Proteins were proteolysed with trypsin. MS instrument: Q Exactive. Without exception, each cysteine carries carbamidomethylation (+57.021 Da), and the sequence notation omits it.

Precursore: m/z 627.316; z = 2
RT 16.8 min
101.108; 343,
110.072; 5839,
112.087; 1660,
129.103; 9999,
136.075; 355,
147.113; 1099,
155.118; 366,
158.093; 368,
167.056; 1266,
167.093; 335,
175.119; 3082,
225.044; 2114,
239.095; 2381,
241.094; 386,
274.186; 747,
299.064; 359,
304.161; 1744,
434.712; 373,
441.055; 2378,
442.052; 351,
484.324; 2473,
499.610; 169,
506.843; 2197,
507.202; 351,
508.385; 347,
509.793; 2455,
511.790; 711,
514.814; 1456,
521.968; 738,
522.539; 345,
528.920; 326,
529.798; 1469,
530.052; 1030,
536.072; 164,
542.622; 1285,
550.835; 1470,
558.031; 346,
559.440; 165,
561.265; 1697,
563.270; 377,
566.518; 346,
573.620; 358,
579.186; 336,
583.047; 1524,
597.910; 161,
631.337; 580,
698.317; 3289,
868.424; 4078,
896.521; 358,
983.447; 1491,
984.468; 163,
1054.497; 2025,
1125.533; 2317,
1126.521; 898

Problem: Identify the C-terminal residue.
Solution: Arginine, R.

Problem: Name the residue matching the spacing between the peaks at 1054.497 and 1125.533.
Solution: Gap: 71.036 | Match: alanine (A) | Residue mass: 71.037

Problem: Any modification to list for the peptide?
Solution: No modification to report.

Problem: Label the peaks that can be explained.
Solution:
y1 175.119
y2 304.161
y4 561.265
y5 698.317
y7 868.424
y7++ 434.712
y8 983.447
y9 1054.497
y10 1125.533
y10++ 563.270
y1-NH3 158.093
a1 101.108
H immonium 110.072
R-NH3 immonium 112.087

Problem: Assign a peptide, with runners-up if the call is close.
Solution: KAADGLHQEER [0.99]

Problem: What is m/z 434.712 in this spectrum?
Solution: Ion: y7++. m/z: 434.712. Corresponds to the last 7 residues (GLHQEER), charge 2+.

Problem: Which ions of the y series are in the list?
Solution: y1, y2, y4, y5, y7, y8, y9 and y10.